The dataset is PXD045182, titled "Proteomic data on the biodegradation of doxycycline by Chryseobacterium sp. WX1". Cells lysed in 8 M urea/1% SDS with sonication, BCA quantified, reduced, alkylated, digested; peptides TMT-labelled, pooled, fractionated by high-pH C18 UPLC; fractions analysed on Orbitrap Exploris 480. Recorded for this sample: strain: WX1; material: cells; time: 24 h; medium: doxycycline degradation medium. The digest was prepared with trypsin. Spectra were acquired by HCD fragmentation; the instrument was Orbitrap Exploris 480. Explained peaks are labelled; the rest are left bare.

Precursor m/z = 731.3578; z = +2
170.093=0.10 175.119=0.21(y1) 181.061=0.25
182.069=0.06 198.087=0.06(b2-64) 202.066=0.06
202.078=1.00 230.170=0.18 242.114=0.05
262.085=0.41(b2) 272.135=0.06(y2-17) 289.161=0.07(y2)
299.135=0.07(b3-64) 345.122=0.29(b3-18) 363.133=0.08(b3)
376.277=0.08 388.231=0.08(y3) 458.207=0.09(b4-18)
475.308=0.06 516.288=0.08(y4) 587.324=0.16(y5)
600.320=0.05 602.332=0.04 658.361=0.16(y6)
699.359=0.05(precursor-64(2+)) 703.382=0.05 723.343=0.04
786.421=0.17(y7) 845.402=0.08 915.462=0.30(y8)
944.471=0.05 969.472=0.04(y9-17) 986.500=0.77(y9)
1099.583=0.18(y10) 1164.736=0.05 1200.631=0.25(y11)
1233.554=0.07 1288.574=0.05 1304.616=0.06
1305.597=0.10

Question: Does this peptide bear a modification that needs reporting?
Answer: Yes. To report: oxidation on M2.

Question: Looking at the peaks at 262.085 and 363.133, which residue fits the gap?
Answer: gap=101.048; residue=threonine (T); residue mass=101.048

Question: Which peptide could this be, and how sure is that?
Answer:
#1 NM[+15.9949]TIAEQAAQVNR - high